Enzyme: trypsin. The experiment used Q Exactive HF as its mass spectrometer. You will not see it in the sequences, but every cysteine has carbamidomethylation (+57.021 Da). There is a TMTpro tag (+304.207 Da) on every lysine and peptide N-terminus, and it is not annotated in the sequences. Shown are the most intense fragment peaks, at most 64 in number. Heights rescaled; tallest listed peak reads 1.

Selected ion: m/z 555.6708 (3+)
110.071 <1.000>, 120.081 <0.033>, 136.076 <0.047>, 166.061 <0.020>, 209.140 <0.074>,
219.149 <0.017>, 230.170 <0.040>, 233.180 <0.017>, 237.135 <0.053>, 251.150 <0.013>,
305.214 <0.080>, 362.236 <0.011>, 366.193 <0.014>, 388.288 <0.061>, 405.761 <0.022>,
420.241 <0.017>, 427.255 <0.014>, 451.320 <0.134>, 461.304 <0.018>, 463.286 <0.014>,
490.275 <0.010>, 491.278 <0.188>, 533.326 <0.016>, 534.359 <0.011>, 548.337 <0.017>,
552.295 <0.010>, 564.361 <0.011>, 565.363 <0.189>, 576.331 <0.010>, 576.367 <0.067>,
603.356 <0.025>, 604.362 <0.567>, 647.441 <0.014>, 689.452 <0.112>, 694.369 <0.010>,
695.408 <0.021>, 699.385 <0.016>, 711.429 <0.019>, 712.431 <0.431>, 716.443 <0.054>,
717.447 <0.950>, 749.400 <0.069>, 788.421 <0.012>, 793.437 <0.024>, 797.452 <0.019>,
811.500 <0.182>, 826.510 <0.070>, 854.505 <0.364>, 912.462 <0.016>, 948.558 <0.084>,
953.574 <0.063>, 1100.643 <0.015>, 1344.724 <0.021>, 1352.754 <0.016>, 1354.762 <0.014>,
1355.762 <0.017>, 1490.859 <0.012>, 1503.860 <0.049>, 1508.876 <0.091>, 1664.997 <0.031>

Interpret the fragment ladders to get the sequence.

Converting the precursor at m/z 555.6708 (3+) to neutral mass gives 1663.991 Da.

y series, C-terminal residue first, counted from water plus a proton (19.018):
y1 451.320: +432.302 = K(+304.21)
y2 565.363: +114.043 = N
y3 712.431: +147.068 = F
y4 811.500: +99.069 = V
y5 948.558: +137.058 = H
From the last y ion to the intact peptide (MH+): 716.44 = a gap (residues unknown)

Starting from a proton (1.007), the b series reads from the N-terminus:
b1 362.236: +361.229 = G with the terminal +304.21
b2 491.278: +129.042 = E
b3 604.362: +113.084 = L/I
b4 717.447: +113.085 = L/I
b5 854.505: +137.058 = H
b6 953.574: +99.069 = V
b7 1100.643: +147.069 = F
Last b -> MH+ - H2O (whole peptide): 546.34 = maybe K(+304.21) + N; order not shown

The peptide that matches is GELIHVFNK, with a calculated mass of 1663.991 Da. The mass differences alone cannot distinguish L from I.

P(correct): 0.99
Assignments: 110.07 -> immonium H | 120.08 -> immonium F | 209.14 -> internal-HV-CO | 237.14 -> internal-HV | 251.15 -> internal-IH | 305.21 -> intact tag | 362.24 -> b1 | 451.32 -> y1 | 463.29 -> a2 | 491.28 -> b2 | 548.34 -> y2-NH3 | 565.36 -> y2 | 576.37 -> a3 | 604.36 -> b3 | 689.45 -> a4 | 695.41 -> y3-NH3 | 712.43 -> y3 | 717.45 -> b4 | 811.50 -> y4 | 826.51 -> a5 | 854.51 -> b5 | 948.56 -> y5 | 953.57 -> b6 | 1100.64 -> b7 | 1665.00 -> parent